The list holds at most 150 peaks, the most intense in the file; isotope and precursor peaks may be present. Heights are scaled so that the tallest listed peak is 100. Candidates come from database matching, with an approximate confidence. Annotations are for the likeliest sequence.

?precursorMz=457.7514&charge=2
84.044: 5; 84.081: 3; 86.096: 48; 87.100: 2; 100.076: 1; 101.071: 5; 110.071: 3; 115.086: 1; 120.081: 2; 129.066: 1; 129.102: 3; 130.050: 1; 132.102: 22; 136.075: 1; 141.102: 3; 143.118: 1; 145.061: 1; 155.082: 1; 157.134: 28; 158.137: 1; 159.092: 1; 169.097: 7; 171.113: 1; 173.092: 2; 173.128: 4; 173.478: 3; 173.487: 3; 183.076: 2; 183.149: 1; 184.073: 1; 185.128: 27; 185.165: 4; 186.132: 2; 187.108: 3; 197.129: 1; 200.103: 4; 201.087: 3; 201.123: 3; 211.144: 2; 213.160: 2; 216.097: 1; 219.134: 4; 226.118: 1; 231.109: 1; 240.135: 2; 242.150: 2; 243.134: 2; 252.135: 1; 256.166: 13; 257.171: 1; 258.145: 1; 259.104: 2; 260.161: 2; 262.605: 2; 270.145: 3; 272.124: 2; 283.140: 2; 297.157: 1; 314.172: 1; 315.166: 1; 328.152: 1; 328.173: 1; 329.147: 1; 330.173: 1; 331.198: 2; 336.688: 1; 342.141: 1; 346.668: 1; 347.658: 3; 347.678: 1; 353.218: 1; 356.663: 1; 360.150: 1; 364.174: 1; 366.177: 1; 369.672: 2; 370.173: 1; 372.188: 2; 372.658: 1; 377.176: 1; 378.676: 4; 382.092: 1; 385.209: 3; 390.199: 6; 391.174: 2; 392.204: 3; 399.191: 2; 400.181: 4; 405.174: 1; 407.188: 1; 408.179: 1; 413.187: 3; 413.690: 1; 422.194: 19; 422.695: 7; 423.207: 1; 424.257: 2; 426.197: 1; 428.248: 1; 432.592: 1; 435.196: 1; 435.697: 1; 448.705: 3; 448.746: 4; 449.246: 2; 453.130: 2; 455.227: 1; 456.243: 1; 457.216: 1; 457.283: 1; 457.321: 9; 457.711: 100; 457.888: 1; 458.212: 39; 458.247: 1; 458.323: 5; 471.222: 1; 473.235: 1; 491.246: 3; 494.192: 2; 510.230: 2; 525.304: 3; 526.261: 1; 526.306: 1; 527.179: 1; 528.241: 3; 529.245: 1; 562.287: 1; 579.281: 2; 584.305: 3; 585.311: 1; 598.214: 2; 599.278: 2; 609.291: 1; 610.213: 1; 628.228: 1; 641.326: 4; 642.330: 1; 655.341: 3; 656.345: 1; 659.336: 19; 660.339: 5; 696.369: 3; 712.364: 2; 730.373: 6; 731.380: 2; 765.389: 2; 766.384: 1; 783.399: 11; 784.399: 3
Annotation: {"132.102": "y1 +L", "219.134": "y2 +S", "390.199": "y5 +GGG", "491.246": "y6 +T", "562.287": "y7 +A", "659.336": "y8 +P", "730.373": "y9 +A", "185.128": "b2 +AL", "256.166": "b3 +A", "353.218": "b4 +P", "424.257": "b5 +A", "525.304": "b6 +T", "696.369": "b9 +GGG", "783.399": "b10 +S", "201.123": "y2-H2O", "258.145": "y3-H2O", "315.166": "y4-H2O", "372.188": "y5-H2O", "473.235": "y6-H2O", "641.326": "y8-H2O", "712.364": "y9-H2O", "765.389": "b10-H2O", "157.134": "a2", "448.746": "p-H2O++", "141.102": "internal AP-CO", "145.061": "internal GS", "155.082": "internal AT-H2O", "169.097": "internal AP", "173.092": "internal AT", "216.097": "internal TGG", "240.135": "internal APA", "252.135": "internal PAT-H2O", "259.104": "internal GGGS", "270.145": "internal PAT", "86.096": "immonium L/I", "87.100": "immonium L/I M+1", "158.137": "a2 M+1", "186.132": "b2 M+1", "257.171": "b3 M+1", "449.246": "p-H2O++ M+1", "526.306": "b6 M+1", "642.330": "y8-H2O M+1", "660.339": "y8 M+1", "731.380": "y9 M+1", "784.399": "b10 M+1"}
Leading candidate: ALAPATGGGSL (confident)
PTMs: none | Chemical formula: C39H67N11O14 | Precursor error: +1.5 ppm | Matched intensity: 43% | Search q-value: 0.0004 | Source protein: Apolipoprotein L6 (APOL6, Q9BWW8) | Position in protein: 97-107 | Taxon: Homo sapiens | Neutral mass: 913.488 Da | Order not shown by the fragments: A1-L2

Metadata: The sample was prepared from Homo sapiens. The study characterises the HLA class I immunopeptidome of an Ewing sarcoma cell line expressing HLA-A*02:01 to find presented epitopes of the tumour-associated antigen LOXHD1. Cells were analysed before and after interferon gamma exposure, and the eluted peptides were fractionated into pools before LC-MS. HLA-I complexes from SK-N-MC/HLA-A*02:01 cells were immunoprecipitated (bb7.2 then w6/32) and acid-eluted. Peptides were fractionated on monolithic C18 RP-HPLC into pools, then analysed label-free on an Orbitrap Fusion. Sample details: run type: fraction series; strain: SK-N-MC expressing HLA-A*02:01; material: cells; health: Ewing sarcoma; treatment: interferon gamma; dose: 100 IU/mL; time: 24 h; extract: HLA class I peptides (bb7.2 immunoprecipitation); fraction: 3. The peptides went into the measurement without being digested by a protease. The instrument was Orbitrap Fusion, and the fragmentation method was HCD.